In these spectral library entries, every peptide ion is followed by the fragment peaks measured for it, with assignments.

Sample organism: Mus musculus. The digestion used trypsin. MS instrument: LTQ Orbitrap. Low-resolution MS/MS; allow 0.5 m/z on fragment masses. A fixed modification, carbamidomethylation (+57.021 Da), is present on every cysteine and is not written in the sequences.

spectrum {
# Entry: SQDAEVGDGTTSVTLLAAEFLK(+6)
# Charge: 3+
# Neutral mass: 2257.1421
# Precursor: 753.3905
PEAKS
413.42: 32 <y3>
464.21: 14
509.13: 13
531.30: 18 <b11++ or b5>
537.29: 16
542.22: 57 <y4>
612.50: 18
613.39: 59 <y5>
615.14: 15
630.11: 25 <b6>
666.28: 23
674.75: 15 <b14++>
675.38: 13
678.21: 13
678.96: 19
684.31: 60 <y6>
687.41: 23
690.33: 17
705.86: 16
709.21: 37
710.34: 39
713.25: 22
715.84: 14
718.11: 18
722.15: 65
722.76: 16
724.52: 20
728.91: 12 <y14++>
731.72: 17 <b15++>
732.62: 24
735.16: 66
736.28: 100
741.38: 21
742.43: 14
743.96: 36
745.17: 32
773.02: 12
779.11: 16
787.66: 60 <b16++>
797.35: 39 <y7>
805.39: 18
814.72: 45 <y16++>
823.38: 48 <b17++>
837.84: 13
858.96: 62 <b18++>
899.15: 19
909.47: 16
910.51: 32 <y8>
923.05: 18
924.47: 13
925.91: 21
929.21: 21 <y18++>
934.65: 17
997.05: 46 <b20++>
1000.79: 13
1011.46: 17 <y9>
1022.59: 13
1030.88: 15
1039.95: 41
1044.41: 23
1053.24: 48 <b21++>
1061.34: 18 <b11>
1247.33: 24 <b13>
1290.57: 22
}
Assignment confidence: 99%